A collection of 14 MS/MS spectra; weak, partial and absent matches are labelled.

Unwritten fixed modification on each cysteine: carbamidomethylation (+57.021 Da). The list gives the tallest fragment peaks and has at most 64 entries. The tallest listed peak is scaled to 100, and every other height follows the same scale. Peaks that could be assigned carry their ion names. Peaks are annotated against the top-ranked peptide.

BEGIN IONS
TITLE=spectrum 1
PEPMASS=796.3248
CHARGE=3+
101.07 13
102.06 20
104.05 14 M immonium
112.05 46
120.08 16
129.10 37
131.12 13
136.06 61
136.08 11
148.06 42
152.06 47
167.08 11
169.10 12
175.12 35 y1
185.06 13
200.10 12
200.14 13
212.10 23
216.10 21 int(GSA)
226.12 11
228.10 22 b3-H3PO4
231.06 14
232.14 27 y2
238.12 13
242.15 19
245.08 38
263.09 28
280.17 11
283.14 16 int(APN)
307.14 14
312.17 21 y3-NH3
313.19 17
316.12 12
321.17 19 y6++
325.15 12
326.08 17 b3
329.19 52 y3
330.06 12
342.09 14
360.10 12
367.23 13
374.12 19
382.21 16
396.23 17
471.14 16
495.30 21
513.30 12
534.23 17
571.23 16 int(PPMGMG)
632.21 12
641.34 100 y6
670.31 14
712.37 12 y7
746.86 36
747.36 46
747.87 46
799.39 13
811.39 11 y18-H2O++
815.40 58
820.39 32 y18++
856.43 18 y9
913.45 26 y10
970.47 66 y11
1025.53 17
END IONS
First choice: S[Phospho]SASS[Phospho]PAPPMGMGVGGGSAPNTPGR
ID confidence: 30%
Other possibilities: SS[Phospho]ASS[Phospho]PAPPMGMGVGGGSAPNTPGR - 25%; SSAS[Phospho]S[Phospho]PAPPMGMGVGGGSAPNTPGR - 10%; S[Phospho]SAS[Phospho]SPAPPMGMGVGGGSAPNTPGR - 10%
Positional isomers that this scan does not fully resolve.

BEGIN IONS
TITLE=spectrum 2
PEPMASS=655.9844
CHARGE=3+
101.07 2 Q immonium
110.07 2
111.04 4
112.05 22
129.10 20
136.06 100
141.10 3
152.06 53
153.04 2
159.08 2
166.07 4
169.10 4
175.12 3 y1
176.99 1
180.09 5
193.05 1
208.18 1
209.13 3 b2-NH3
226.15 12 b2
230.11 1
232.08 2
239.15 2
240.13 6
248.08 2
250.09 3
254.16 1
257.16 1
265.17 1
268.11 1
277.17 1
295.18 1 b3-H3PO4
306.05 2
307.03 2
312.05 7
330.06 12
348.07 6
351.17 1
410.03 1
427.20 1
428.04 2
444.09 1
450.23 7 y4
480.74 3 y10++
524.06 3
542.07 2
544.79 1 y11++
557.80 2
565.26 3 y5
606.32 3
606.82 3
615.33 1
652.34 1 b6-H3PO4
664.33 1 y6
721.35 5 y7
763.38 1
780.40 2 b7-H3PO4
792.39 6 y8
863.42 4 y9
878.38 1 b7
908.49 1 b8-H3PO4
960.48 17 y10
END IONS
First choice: KPS[Phospho]QTQQKPAAGVDSTSR
ID confidence: 85%
Other possibilities: KPSQT[Phospho]QQKPAAGVDSTSR - 10%
Positional isomers that this scan does not fully resolve.
Theoretical neutral mass: 1964.9317 Da
Mass error: -0.2 ppm
Share of listed intensity explained: 20%
Taxon: Neurospora crassa
Order not fixed by the main ion series: K1-P2, S3-Q7, S15-S17

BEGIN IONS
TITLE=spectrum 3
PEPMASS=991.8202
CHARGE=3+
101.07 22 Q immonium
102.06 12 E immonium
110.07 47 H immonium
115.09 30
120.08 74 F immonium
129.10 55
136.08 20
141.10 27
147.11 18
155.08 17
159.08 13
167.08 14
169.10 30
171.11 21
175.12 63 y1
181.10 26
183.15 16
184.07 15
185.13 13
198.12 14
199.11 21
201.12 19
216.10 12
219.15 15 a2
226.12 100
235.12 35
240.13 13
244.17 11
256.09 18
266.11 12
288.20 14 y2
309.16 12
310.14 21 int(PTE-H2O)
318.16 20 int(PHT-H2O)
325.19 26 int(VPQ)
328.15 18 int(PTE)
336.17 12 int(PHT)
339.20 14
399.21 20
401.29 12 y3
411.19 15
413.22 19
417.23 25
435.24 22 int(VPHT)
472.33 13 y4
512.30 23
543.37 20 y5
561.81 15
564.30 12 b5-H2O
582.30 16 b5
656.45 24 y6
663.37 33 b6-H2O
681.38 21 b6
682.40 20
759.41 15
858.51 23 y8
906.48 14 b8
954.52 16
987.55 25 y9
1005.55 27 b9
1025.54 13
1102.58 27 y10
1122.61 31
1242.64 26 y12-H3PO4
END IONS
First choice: FVPHTVPQVPTETSIS[Phospho]ADESDIAALIR
ID confidence: 80%
Other possibilities: FVPHTVPQVPTETS[Phospho]ISADESDIAALIR - 10%
Positional isomers that this scan does not fully resolve.
Taxon: Neurospora crassa

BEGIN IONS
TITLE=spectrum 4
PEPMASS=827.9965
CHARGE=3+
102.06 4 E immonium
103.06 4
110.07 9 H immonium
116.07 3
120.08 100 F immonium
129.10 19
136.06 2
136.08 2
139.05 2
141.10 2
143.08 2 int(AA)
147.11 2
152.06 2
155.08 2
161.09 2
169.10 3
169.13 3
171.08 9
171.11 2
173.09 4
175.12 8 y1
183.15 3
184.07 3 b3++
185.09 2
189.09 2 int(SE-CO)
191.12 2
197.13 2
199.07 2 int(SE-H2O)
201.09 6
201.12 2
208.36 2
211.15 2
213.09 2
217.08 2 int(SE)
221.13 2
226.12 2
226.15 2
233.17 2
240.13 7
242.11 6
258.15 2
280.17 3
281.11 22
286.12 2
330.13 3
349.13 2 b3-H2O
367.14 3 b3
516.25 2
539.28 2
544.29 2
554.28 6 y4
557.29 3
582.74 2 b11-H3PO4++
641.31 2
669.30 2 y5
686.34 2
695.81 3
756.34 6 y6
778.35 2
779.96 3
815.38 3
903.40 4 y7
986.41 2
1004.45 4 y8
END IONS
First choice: DNHAARGS[Phospho]EEDSETFSDFTMR
ID confidence: 75%
Other possibilities: DNHAARGSEEDS[Phospho]ETFSDFTMR - 15%
Positional isomers that this scan does not fully resolve.
Taxon: Neurospora crassa

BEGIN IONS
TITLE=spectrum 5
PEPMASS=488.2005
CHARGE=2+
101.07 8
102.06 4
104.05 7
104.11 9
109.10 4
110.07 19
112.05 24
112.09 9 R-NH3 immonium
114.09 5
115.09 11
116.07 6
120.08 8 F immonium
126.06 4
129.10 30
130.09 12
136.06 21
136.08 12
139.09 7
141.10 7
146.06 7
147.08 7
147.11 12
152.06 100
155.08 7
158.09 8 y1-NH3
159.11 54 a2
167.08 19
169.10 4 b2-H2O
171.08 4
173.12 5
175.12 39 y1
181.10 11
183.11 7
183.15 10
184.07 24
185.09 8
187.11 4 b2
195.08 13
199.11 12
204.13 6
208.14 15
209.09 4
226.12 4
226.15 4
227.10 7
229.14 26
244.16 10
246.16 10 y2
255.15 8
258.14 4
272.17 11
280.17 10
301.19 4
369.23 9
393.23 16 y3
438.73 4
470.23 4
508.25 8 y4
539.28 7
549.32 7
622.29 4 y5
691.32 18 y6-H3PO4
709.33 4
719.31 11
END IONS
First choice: SVS[Phospho]NDFAR
ID confidence: 90%
Other possibilities: S[Phospho]VSNDFAR - 10%
Positional isomers that this scan does not fully resolve.
Theoretical neutral mass: 974.3859 Da
Mass error: +0.6 ppm
Share of listed intensity explained: 23%
Taxon: Neurospora crassa
Order not fixed by the main ion series: S1-V2

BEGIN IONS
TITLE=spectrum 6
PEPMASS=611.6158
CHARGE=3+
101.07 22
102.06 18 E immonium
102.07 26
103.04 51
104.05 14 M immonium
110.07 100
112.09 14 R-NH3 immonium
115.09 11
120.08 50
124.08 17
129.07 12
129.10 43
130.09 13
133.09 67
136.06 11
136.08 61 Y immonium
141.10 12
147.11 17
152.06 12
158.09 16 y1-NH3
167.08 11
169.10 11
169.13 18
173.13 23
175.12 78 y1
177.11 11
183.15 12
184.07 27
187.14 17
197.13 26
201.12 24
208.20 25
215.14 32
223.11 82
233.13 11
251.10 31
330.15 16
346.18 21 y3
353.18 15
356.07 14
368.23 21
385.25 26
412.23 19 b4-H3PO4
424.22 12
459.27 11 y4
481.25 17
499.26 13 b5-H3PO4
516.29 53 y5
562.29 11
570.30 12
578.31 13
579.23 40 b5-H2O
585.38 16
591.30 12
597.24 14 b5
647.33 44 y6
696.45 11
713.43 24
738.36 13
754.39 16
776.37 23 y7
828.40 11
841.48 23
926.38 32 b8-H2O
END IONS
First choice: RSS[Phospho]VSPYSLEMGLGNR
ID confidence: 50%
Other possibilities: RS[Phospho]SVSPYSLEMGLGNR - 40%; RSSVS[Phospho]PYSLEMGLGNR - 10%
Positional isomers that this scan does not fully resolve.
Taxon: Neurospora crassa

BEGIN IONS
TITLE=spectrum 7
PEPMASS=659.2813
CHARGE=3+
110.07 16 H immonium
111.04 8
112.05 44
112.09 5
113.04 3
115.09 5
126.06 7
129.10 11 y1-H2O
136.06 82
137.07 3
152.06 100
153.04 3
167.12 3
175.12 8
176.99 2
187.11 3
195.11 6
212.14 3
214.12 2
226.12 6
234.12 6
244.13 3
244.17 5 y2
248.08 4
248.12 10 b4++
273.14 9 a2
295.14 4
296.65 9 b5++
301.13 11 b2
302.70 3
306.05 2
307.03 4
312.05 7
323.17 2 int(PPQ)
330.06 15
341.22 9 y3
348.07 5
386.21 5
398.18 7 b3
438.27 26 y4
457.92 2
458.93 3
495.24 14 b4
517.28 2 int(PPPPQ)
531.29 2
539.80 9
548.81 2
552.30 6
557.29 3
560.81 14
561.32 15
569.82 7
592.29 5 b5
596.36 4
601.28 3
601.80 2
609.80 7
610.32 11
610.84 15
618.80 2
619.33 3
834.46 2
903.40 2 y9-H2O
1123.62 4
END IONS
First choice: HYPPPPQS[Phospho]AGSSAT[Phospho]PPPK
ID confidence: 30%
Other possibilities: HYPPPPQSAGS[Phospho]SAT[Phospho]PPPK - 25%; HYPPPPQSAGSS[Phospho]AT[Phospho]PPPK - 20%; HYPPPPQS[Phospho]AGSS[Phospho]ATPPPK - 5%
Positional isomers that this scan does not fully resolve.

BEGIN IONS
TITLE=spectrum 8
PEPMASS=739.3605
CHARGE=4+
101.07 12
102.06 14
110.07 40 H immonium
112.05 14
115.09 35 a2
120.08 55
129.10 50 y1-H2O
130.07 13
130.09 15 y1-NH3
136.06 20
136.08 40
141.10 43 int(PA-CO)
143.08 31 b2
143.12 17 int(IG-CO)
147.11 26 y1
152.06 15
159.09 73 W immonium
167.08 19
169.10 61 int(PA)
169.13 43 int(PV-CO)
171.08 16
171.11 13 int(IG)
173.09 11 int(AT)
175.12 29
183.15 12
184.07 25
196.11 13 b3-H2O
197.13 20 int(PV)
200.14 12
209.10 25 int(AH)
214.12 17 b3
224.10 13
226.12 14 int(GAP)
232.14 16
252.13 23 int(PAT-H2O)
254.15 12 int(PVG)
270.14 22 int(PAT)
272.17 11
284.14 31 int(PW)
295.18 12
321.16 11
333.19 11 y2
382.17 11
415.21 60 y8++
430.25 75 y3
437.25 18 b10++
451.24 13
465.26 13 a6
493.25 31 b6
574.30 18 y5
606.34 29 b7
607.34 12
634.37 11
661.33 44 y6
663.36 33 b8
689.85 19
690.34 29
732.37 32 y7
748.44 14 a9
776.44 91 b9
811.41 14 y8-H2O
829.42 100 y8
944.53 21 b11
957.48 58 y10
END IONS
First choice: AAAAAHIGLPATSTWGTGS[Phospho]PVGAPASGSPWK
ID confidence: 45%
Other possibilities: AAAAAHIGLPATS[Phospho]TWGTGSPVGAPASGSPWK - 20%; AAAAAHIGLPATST[Phospho]WGTGSPVGAPASGSPWK - 15%; AAAAAHIGLPAT[Phospho]STWGTGSPVGAPASGSPWK - 10%
Positional isomers that this scan does not fully resolve.
Taxon: Neurospora crassa

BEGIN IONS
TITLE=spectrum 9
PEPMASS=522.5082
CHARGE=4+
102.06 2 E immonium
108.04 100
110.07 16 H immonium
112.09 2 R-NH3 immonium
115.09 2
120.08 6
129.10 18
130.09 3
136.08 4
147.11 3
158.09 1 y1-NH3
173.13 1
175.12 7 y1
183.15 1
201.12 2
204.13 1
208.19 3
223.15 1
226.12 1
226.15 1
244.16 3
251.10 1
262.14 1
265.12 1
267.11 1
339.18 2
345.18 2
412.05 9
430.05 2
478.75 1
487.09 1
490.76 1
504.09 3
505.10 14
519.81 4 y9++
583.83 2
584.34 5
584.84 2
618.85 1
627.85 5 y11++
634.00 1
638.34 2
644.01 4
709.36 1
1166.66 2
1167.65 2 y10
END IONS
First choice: S[Phospho]SGDRLHSEGQLRPQLAR
ID confidence: 45%
Other possibilities: SS[Phospho]GDRLHSEGQLRPQLAR - 40%
Positional isomers that this scan does not fully resolve.
Taxon: Neurospora crassa

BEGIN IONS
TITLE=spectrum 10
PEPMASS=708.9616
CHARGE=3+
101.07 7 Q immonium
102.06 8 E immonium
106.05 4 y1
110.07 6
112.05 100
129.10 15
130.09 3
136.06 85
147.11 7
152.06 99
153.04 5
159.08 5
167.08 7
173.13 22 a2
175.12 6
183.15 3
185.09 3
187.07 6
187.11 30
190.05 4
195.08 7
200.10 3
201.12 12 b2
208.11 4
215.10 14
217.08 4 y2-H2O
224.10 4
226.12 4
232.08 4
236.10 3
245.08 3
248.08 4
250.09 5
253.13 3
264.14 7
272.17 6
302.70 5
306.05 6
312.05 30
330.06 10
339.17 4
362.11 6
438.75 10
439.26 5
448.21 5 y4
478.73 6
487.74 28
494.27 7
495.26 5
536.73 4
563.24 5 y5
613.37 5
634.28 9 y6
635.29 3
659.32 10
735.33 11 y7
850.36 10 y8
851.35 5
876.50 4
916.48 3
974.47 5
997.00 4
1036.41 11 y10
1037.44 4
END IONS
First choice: TVSS[Phospho]PPPGSAQGEDTADRGES
ID confidence: 50%
Other possibilities: TVS[Phospho]SPPPGSAQGEDTADRGES - 20%; TVSSPPPGS[Phospho]AQGEDTADRGES - 15%
Positional isomers that this scan does not fully resolve.
Taxon: Neurospora crassa

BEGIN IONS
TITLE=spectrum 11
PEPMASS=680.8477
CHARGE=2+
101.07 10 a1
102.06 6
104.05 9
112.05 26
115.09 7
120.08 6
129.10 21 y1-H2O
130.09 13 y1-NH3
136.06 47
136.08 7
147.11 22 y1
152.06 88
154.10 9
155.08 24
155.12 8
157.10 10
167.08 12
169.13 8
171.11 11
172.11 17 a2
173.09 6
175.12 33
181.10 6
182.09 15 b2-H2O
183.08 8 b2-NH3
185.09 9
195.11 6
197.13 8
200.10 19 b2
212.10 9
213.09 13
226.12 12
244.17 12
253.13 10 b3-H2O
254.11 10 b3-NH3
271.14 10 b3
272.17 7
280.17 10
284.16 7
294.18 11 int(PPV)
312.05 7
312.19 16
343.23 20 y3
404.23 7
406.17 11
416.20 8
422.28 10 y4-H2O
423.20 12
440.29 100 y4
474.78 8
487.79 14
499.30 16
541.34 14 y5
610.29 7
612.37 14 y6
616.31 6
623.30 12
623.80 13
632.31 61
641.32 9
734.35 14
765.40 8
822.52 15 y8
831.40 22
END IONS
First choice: QAATS[Phospho]PLATPPVK
ID confidence: 85%
Other possibilities: QAAT[Phospho]SPLATPPVK - 15%
Positional isomers that this scan does not fully resolve.
Theoretical neutral mass: 1359.6799 Da
Mass error: +0.7 ppm
Share of listed intensity explained: 34%
Taxon: Neurospora crassa
Order not fixed by the main ion series: Q1-A2, T4-S5, P6-L7, P11-V12

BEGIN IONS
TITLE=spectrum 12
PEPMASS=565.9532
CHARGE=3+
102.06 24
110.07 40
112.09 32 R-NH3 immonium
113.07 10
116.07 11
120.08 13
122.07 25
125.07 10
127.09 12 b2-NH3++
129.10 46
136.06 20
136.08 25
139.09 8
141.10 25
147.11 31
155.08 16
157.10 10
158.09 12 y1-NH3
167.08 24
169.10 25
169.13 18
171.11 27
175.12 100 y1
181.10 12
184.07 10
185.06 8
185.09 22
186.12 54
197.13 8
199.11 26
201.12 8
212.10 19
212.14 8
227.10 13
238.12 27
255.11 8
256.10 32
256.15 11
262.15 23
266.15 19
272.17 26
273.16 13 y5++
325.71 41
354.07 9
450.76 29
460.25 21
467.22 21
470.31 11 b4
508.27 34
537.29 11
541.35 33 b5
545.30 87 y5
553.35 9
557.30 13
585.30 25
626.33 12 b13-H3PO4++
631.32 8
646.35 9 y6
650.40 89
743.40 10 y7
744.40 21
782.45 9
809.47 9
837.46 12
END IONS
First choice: RLSLAS[Phospho]STGPTPTTAR
ID confidence: 35%
Other possibilities: RLSLASS[Phospho]TGPTPTTAR - 35%; RLSLASST[Phospho]GPTPTTAR - 20%
Positional isomers that this scan does not fully resolve.
Taxon: Neurospora crassa

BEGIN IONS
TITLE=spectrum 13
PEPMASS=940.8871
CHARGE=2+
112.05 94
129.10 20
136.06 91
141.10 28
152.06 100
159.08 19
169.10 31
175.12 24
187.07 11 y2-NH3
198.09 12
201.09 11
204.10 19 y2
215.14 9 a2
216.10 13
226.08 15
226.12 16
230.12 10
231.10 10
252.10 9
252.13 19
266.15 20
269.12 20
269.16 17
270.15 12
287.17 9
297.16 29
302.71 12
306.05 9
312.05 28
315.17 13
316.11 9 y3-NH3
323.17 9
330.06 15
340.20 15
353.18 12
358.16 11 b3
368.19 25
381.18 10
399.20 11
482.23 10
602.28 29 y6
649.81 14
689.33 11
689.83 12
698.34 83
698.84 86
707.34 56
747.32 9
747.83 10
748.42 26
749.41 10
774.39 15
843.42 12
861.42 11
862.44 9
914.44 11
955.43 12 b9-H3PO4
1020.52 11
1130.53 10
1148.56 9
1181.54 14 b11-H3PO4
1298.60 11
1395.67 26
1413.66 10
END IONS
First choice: LEDAKDEAT[Phospho]PEPATENA
ID confidence: 90%
Other possibilities: nothing close
Theoretical neutral mass: 1879.7724 Da
Mass error: -6.8 ppm
Share of listed intensity explained: 8%
Taxon: Neurospora crassa
Order not fixed by the main ion series: L1-D3, A4-E11, P12-E15, N16-A17

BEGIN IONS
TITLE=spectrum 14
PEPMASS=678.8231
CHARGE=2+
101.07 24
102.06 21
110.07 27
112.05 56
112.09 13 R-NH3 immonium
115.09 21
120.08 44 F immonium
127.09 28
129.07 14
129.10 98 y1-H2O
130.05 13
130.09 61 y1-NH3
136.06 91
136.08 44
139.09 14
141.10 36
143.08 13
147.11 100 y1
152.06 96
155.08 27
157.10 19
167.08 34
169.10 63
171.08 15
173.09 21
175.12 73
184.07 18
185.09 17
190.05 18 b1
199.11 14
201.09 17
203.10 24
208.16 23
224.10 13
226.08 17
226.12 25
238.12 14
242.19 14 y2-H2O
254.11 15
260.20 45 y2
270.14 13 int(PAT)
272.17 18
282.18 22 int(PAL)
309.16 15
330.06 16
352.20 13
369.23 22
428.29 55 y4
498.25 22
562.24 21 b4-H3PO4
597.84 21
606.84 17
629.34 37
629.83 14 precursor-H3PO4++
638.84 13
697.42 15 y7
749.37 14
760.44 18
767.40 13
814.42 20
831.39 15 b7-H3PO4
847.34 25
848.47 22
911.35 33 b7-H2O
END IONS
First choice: [Acetyl]-M[Oxidation]FRS[Phospho]PATPALK
ID confidence: 95%
Other possibilities: nothing close
Theoretical neutral mass: 1355.6309 Da
Mass error: +0.6 ppm
Share of listed intensity explained: 32%
Taxon: Neurospora crassa
Order not fixed by the main ion series: F2-S4, P5-T7, P8-A9

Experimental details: Species of origin: Neurospora crassa. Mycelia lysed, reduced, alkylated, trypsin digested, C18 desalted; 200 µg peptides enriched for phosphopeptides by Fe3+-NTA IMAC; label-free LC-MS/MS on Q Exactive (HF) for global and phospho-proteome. Enzymatic digestion was performed using trypsin.